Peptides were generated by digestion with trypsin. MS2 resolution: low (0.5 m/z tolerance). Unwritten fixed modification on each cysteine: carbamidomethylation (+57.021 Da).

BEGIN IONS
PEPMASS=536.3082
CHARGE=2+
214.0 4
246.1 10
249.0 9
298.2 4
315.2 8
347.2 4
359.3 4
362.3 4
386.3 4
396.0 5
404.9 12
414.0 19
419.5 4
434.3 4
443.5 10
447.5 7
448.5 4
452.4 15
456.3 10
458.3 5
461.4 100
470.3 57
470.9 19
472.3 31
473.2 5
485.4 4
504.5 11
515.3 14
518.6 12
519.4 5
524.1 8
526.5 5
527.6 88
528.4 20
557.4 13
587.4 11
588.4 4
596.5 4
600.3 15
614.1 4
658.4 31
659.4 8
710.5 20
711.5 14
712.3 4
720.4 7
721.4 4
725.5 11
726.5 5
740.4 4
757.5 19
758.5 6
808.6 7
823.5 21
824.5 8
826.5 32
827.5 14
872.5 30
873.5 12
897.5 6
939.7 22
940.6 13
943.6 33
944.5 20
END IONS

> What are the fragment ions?
m/z 246.1: y2
m/z 298.2: b3-17
m/z 315.2: b3
m/z 359.3: y3
m/z 386.3: a4
m/z 414.0: b8^2+
m/z 472.3: y4 or y9^2+
m/z 485.4: b5
m/z 527.6: precursor-18^2+
m/z 587.4: y5
m/z 588.4: y5 iso1
m/z 600.3: b6
m/z 658.4: y6
m/z 659.4: y6 iso1
m/z 757.5: y7
m/z 758.5: y7 iso1
m/z 808.6: b8-18
m/z 826.5: b8
m/z 827.5: b8 iso1
m/z 872.5: y8
m/z 873.5: y8 iso1
m/z 897.5: b9
m/z 943.6: y9
m/z 944.5: y9 iso1

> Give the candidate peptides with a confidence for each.
KADVADLLAR - secure

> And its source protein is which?
Caltractin (CHLRE_06g283550v5, A0A2K3DPU8), residues 67 to 76.